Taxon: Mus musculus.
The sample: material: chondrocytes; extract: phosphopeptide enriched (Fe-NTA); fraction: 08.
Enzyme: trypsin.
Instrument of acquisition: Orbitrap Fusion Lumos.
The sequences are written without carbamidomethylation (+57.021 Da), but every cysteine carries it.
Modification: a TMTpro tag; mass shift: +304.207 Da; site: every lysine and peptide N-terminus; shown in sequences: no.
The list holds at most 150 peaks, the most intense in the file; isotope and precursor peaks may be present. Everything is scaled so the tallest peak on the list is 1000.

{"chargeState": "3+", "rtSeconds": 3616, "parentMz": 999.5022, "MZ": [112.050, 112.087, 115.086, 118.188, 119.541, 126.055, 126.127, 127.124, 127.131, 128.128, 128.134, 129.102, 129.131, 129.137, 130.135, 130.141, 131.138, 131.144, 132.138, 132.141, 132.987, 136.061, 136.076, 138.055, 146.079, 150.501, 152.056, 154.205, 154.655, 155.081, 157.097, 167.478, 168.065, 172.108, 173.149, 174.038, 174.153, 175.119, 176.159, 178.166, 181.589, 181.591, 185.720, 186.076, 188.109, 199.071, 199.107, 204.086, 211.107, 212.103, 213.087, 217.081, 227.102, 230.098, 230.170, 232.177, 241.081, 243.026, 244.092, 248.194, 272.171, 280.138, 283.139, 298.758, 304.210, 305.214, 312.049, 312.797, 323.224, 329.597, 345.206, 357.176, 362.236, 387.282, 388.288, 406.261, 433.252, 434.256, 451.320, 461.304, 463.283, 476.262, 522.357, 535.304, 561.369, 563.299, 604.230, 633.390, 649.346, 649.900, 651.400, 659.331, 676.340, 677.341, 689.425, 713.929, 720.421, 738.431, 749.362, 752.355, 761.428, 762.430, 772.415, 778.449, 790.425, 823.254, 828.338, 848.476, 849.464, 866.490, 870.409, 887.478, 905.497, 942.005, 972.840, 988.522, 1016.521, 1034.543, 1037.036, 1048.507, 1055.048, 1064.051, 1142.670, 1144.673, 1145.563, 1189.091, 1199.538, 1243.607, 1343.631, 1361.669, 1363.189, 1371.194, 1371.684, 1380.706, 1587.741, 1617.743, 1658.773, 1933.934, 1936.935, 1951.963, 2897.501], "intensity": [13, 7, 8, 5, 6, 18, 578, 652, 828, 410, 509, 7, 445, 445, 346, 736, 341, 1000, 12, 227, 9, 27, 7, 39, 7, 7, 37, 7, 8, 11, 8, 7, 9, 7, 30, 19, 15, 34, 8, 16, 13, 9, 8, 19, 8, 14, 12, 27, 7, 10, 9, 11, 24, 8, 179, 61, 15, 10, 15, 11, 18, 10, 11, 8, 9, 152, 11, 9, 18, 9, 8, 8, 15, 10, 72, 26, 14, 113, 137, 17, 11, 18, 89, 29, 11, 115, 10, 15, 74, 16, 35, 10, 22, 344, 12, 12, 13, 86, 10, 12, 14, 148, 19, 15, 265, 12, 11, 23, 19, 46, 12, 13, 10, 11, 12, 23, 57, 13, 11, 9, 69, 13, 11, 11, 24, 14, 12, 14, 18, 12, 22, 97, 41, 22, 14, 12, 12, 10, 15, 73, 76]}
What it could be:
* EENLPEES[Phospho]EEQKQSEAK (99%)
Modifications: phosphorylation on S8
Calculated mass: 2995.4845 Da
Mass error: +0.1 ppm
Explained intensity: 84%
Bonds covered: 15 of 16
Species: Mus musculus
Order taken from the database: S8-E9
Peak assignments: y1 at 451.320, y2 at 522.357, y3 at 651.400, y4 at 738.431, y5 at 866.490, y6(2+) at 649.900, y7(2+) at 713.929, y8(2+) at 778.449, b1 at 434.256, b2 at 563.299, b3 at 677.341, b4 at 790.425, b5 at 887.478, b6 at 1016.521, b7 at 1145.563, y3-H2O at 633.390, y4-H2O at 720.421, y5-H2O at 848.476, y5-NH3 at 849.464, y11-H3PO4(2+) at 942.005, y13-H3PO4(2+) at 1055.048, b3-H2O at 659.331, b4-H2O at 772.415, b9-H3PO4 at 1343.631, b15-H3PO4(2+) at 1189.091, a1 at 406.261, a2 at 535.304, a3 at 649.346, a4 at 762.430, a6 at 988.522, internal SE-H2O at 199.071, internal PE-CO at 199.107, internal SE at 217.081, internal PE at 227.102, internal EN at 244.092, internal ENL at 357.176, internal QK at 561.369, internal QKQ at 689.425, whole tag at 305.214, reporter ion at 126.127, reporter ion at 127.124, reporter ion at 127.131, reporter ion at 128.128, reporter ion at 128.134, reporter ion at 129.131, reporter ion at 129.137, reporter ion at 130.135, reporter ion at 130.141, reporter ion at 131.138, reporter ion at 131.144, reporter ion at 132.138, reporter ion at 132.141